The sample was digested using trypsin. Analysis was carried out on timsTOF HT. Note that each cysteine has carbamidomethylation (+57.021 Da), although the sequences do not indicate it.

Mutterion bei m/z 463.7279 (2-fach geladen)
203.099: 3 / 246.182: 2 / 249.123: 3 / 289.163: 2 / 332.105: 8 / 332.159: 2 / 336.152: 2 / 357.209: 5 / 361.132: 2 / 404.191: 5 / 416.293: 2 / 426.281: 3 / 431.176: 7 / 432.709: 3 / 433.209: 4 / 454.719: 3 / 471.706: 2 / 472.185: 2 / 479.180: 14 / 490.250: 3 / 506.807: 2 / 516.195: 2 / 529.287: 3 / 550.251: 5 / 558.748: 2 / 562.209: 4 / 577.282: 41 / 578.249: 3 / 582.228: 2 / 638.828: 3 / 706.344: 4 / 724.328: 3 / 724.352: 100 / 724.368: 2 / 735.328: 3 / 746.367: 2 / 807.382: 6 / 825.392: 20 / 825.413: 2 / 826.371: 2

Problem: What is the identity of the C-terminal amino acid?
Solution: K, that is, lysine.

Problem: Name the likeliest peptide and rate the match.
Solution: TTFSDEVK (99%)

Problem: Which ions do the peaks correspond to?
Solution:
b2: 203.099
y2: 246.182
int(TF): 249.123
b3-H2O: 332.159
int(TFS): 336.152
y3-H2O: 357.209
y7-H2O++: 404.191
int(SDEV): 431.176
prec-H2O++: 454.719
int(FSDE): 479.180
y4: 490.250
y5: 577.282
y6-H2O: 706.344
y6: 724.352
y7-H2O: 807.382
y7: 825.392